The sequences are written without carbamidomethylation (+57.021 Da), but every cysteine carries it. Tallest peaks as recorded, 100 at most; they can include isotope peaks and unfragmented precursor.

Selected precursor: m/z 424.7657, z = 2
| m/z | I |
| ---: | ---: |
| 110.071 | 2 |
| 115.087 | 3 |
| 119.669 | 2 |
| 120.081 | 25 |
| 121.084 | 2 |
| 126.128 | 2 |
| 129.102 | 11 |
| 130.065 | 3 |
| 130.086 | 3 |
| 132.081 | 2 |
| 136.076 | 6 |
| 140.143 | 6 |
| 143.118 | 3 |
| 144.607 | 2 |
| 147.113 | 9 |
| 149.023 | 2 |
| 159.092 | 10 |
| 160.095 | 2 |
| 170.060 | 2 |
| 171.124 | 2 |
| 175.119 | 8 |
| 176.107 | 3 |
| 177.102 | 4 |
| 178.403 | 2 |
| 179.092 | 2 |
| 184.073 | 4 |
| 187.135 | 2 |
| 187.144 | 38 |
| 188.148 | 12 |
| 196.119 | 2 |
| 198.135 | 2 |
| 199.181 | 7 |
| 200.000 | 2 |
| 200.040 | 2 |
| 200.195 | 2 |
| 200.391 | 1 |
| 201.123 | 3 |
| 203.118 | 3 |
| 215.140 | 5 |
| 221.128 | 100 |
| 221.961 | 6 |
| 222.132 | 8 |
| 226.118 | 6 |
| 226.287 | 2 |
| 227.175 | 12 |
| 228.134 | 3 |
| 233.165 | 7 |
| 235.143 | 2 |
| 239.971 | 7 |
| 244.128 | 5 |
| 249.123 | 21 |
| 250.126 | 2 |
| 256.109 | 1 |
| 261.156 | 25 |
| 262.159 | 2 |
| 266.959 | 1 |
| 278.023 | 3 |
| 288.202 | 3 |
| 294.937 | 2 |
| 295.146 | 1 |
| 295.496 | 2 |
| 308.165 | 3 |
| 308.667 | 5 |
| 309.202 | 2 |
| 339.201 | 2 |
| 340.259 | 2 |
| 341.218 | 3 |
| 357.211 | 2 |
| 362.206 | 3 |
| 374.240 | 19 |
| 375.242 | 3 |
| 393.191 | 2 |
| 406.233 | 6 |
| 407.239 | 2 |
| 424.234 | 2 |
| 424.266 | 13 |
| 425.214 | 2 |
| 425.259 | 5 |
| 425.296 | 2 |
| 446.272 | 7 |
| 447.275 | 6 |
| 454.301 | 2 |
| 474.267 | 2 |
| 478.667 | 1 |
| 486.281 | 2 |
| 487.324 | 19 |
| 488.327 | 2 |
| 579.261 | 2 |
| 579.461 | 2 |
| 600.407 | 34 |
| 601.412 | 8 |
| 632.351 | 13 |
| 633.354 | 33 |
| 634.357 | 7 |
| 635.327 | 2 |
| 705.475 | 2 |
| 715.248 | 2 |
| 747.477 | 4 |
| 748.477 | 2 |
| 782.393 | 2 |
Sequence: TFLLLNK
Match confidence: secure, 99%
Other contenders: none close
Cleavages seen: 6 of 6 | Taxon: Phaffia rhodozyma | Residues whose order the peaks leave open: none
Peak assignments: 147.11 (y1 +K), 261.16 (y2 +N), 374.24 (y3 +L), 487.32 (y4 +L), 600.41 (y5 +L), 747.48 (y6 +F), 249.12 (b2 +TF), 362.21 (b3 +L), 129.10 (y1-H2O), 130.09 (y1-NH3), 244.13 (y2-NH3), 357.21 (y3-NH3), 221.13 (a2), 199.18 (LL-CO internal), 227.18 (LL internal), 228.13 (LN internal), 340.26 (LLL internal), 341.22 (LLN internal), 454.30 (LLLN internal), 120.08 (immonium F), 121.08 (immonium F M+1), 222.13 (a2 M+1), 250.13 (b2 M+1), 262.16 (y2 M+1), 375.24 (y3 M+1), 488.33 (y4 M+1), 601.41 (y5 M+1), 748.48 (y6 M+1)

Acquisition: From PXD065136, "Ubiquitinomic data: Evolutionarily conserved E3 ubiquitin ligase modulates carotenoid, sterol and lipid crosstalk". The origin of the sample is Phaffia rhodozyma. Experimental condition: strain: CBS 6938; genotype: wild type; material: cells; time: 12 h culture; extract: K-ε-GG ubiquitin remnant peptide enrichment. The sample was digested using trypsin. Instrument: Q Exactive HF-X, HCD.